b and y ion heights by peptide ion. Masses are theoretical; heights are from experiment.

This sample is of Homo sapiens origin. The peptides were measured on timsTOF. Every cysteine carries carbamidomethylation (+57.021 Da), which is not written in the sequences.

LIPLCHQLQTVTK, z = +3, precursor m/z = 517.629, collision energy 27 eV
448.28 34 y4
552.31 15 b9++
557.79 57 y9++
576.34 26 y5
614.33 46 y10++
662.86 100 y11++
689.42 30 y6
719.40 42 y12++
817.48 10 y7
954.54 58 y8

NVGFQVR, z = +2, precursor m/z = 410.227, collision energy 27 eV
214.12 40 b2
274.19 9 y2
402.25 25 y3
549.31 28 y4
606.34 100 y5
705.40 21 y6

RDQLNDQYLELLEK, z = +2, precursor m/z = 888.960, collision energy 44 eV
272.14 71 b2
502.32 50 y4
513.28 30 b4
631.37 57 y5
742.35 26 b6
1033.47 100 b8
1146.55 24 b9
1388.68 40 b11